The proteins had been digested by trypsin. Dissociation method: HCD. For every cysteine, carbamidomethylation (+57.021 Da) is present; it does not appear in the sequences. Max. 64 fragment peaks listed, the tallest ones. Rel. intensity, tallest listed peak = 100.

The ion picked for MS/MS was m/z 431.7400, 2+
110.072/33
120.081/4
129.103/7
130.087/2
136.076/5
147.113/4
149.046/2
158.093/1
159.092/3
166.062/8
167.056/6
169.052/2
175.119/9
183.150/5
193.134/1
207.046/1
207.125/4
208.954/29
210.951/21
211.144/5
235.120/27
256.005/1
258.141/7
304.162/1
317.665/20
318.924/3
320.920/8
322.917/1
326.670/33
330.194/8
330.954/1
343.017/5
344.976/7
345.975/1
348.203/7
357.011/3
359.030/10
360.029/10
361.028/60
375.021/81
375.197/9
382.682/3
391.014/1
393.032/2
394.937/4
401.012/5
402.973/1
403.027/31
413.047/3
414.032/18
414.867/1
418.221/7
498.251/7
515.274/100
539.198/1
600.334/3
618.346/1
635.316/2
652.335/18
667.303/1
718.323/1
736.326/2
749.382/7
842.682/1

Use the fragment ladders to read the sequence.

Given a precursor m/z of 431.7400 and a charge of 2+, the neutral mass equals 861.465 Da.

y series | from C-terminus | start H2O + H+ (19.018):
y1 175.119: +156.101 = R
y3 418.221: +243.102 = a gap (could be D + K, or D + Q, or E + N, or G + W, in either order)
y4 515.274: +97.053 = P
y5 652.335: +137.061 = H
y6 749.382: +97.047 = P
Step from the final y ion to the whole peptide (MH+): 113.09 = L/I

Stepping through the b ions from the N-terminus, beginning from a proton (1.007):
b2 211.144: +210.137 = a gap (could be L/I + P, in either order)
b3 348.203: +137.059 = H

That gives LPHP(243.102 Da)R; these steps do not settle the rest. L = Leu or Ile.

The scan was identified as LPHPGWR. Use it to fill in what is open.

243.102: GW, 243.101 by calculation
Total: 861.461 Da calculated, 861.465 Da from the precursor.

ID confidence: almost certain
Explained peaks: imm. H at 110.072; y1-NH3 at 158.093; imm. W at 159.092; y1 at 175.119; a2 at 183.150; b2-H2O at 193.134; b2 at 211.144; y4²⁺ at 258.141; y5²⁺ at 326.670; b3-H2O at 330.194; b3 at 348.203; y6²⁺ at 375.197; y3 at 418.221; y4-NH3 at 498.251; y4 at 515.274; y5 at 652.335; y6 at 749.382